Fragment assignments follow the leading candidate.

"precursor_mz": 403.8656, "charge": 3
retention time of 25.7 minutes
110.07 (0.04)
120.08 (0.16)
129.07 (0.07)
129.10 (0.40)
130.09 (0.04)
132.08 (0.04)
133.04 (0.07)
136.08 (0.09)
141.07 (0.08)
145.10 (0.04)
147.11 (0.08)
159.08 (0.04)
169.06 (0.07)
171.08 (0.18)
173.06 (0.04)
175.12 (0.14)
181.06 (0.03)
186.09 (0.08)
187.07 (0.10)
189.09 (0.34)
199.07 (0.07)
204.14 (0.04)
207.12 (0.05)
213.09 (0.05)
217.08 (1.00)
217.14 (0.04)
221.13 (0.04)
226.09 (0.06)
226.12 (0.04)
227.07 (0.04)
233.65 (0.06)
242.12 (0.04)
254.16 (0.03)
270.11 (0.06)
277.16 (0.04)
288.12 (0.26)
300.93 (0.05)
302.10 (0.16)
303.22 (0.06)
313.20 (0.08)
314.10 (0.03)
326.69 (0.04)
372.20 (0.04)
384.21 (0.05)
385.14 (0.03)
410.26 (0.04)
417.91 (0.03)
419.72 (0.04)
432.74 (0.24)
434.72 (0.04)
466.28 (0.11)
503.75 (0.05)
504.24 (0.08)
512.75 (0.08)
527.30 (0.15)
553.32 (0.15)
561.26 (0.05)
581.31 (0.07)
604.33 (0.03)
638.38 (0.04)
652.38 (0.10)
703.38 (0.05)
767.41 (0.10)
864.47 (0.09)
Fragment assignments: 175.12 y1 +R | 303.22 y2 +K | 466.28 y3 +Y | 233.65 y3(2+) | 553.32 y4 +S | 277.16 y4(2+) | 652.38 y5 +V | 767.41 y6 +D | 864.47 y7 +P | 432.74 y7(2+) | 512.75 y8(2+) +C[+57.0215] | 186.09 b2 +AN | 503.75 y8-H2O(2+) | 504.24 y8-NH3(2+) | 561.26 y9-NH3(2+) | 169.06 b2-NH3 | 133.04 imm. C(cam) | 136.08 imm. Y
Shortlist:
#1 ANC[+57.0215]PDVSYKR (prob. 99%)
Modifications: carbamidomethylation on C3
Precursor error: +11.7 ppm
Explained intensity: 27%
Bonds covered: 8 of 9
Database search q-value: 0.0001
Protein match: Corrinoid adenosyltransferase (RAK27_04025, A0AAW9JQP6)
Residues: 171-180
Measured neutral mass: 1208.575 Da
Order not shown by the fragments: A1-N2

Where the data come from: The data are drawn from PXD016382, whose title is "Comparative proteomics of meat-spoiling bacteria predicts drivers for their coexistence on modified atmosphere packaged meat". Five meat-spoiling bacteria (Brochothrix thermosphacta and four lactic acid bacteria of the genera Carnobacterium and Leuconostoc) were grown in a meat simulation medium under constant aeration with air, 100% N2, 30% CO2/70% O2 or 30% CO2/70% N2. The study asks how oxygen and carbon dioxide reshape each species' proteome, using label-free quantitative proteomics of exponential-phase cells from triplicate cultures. Sample details: material: bacterial cells; medium: meat simulation medium; time: exponential growth phase. The protease here was trypsin. The measurements used Q Exactive HF-X as the mass spectrometer and HCD for fragmentation.